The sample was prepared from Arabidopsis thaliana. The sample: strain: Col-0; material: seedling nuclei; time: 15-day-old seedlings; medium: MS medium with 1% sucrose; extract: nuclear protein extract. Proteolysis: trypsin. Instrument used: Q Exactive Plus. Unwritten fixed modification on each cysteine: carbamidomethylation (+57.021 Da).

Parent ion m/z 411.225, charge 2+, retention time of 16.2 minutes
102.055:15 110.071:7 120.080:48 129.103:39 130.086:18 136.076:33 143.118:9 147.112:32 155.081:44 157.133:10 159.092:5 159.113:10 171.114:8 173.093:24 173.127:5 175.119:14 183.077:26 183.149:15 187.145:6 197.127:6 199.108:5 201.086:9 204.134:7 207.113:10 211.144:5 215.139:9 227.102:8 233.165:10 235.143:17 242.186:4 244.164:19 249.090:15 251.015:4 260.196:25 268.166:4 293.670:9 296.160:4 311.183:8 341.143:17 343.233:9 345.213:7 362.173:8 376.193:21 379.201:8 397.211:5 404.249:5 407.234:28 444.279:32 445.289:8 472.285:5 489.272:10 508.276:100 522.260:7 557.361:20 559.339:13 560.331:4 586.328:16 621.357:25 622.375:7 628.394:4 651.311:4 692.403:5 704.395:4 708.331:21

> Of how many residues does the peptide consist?
7 residues.

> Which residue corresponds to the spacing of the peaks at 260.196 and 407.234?
The gap amounts to 147.038; the matching residue is methionine (M) with oxidation at residue mass 147.035.

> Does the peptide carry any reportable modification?
Yes. Modification(s): oxidation on M5.

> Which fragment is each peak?
mz,ion
147.11,y1 +K
260.20,y2 +L
407.23,y3 +M[Oxidation]
508.28,y4 +T
621.36,y5 +L
311.18,y5^2
692.40,y6 +A
201.09,b2 +EA
129.10,y1-H2O
130.09,y1-NH3
242.19,y2-H2O
343.23,y3-CH4SO
444.28,y4-CH4SO
557.36,y5-CH4SO
183.08,b2-H2O
296.16,b3-H2O
397.21,b4-H2O
102.06,a1
173.09,a2
362.17,int LTM[Oxidation]

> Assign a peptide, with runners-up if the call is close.
1) EALTM[Oxidation]LK, very strong

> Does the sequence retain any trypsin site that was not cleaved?
Zero.

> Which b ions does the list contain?
b2.

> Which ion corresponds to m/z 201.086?
Ion b2 is the peak at m/z 201.086: the first 2 residues (EA), charge 1+.